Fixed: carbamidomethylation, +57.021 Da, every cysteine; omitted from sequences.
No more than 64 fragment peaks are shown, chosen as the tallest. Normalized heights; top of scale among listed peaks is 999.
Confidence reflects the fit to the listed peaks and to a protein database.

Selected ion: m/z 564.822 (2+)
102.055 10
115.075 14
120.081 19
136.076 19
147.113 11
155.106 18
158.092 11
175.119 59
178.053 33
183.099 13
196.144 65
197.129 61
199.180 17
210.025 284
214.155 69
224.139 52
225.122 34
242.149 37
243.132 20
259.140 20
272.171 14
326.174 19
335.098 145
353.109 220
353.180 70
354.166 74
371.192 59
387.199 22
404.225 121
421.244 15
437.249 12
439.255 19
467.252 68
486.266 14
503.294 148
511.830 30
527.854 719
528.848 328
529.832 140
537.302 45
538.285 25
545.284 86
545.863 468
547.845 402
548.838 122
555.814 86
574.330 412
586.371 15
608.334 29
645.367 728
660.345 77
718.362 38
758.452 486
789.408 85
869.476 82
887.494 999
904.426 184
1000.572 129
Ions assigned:
175.119  y1 +R
404.225  y4 +GAT
503.294  y5 +V
574.330  y6 +A
645.367  y7 +A
758.452  y8 +L
887.494  y9 +E
1000.572  y10 +L
242.149  b2 +QL
371.192  b3 +E
158.092  y1-NH3
259.140  y2-NH3
387.199  y4-NH3
486.266  y5-NH3
869.476  y9-H2O
224.139  b2-H2O
225.122  b2-NH3
353.180  b3-H2O
354.166  b3-NH3
467.252  b4-NH3
537.302  b5-H2O
538.285  b5-NH3
608.334  b6-H2O
214.155  a2
555.814  p-H2O²⁺
243.132  internal LE
102.055  imm E
Top hit: QLELAAVGATR
Assignment confidence: 99%
PTMs: none
Monoisotopic mass: 1127.6299 Da
Bonds covered: 8 of 10
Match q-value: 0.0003
Protein: BAP29/BAP31 transmembrane domain-containing protein (CHLRE_01g018600v5, A0A2K3E5Z9)
Residues: 135-145
Protein's organism: Chlamydomonas reinhardtii
Precursor neutral mass: 1127.629 Da
Residues the ladder does not order: G8-T10

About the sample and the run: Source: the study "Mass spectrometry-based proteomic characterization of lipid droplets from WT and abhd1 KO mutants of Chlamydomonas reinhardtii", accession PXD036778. Sample: Chlamydomonas reinhardtii. Experimental condition: material: isolated lipid droplets; treatment: nitrogen starvation; genotype: abhd1-1 knockout. Digestion was done with trypsin. Instrument used: Q Exactive HF.